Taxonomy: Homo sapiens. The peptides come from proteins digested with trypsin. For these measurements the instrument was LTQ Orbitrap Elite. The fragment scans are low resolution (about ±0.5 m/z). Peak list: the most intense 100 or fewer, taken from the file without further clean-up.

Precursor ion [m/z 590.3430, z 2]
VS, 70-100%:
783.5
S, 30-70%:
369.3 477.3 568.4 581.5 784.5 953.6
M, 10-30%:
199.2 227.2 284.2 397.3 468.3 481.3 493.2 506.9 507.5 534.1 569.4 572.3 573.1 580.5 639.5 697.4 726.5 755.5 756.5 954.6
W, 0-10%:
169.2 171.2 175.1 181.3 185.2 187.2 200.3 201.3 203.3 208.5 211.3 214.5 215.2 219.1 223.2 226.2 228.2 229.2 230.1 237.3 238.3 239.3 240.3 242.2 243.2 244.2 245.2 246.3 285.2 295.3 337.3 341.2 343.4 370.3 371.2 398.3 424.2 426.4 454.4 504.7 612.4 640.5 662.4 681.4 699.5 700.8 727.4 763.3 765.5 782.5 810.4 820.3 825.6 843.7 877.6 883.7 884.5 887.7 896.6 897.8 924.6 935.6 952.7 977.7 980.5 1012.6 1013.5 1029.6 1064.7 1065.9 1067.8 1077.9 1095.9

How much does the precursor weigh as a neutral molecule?
1178.671 Da, from (m/z − 1.00728) × 2.

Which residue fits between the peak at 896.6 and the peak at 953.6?
Subtraction gives 57.0, which matches the residue mass of glycine (G) (57.0).

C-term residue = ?
Arginine [R].

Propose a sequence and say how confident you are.
LLGLGSASGSVGR[Label:13C(6)]
Confidence: 0.99

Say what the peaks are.
y2 +GR[Label:13C(6)] at 238.3, y3 +V at 337.3, y4 +S at 424.2, y5 +G at 481.3, y6 +S at 568.4, y7 +A at 639.5, y8 +S at 726.5, y9 +G at 783.5, y10 +L at 896.6, y11 +G at 953.6, y11(2+) at 477.3, y12(2+) +L at 534.1, b2 +LL at 227.2, b3 +G at 284.2, b4 +L at 397.3, b5 +G at 454.4, b7 +SA at 612.4, b8 +S at 699.5, y9-H2O at 765.5, y11-H2O at 935.6, y11-H2O(2+) at 468.3, b8-H2O at 681.4, b10-H2O at 825.6, b11-H2O at 924.6, a2 at 199.2, a4 at 369.3, a5 at 426.4, prec-H2O(2+) at 581.5, b4 iso1 at 398.3, y6 iso1 at 569.4, y7 iso1 at 640.5, y8 iso1 at 727.4, y9 iso1 at 784.5, y10 iso1 at 897.8, y11 iso1 at 954.6

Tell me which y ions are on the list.
y2, y3, y4, y5, y6, y7, y8, y9, y10, y11 and y12.

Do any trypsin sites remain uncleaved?
None.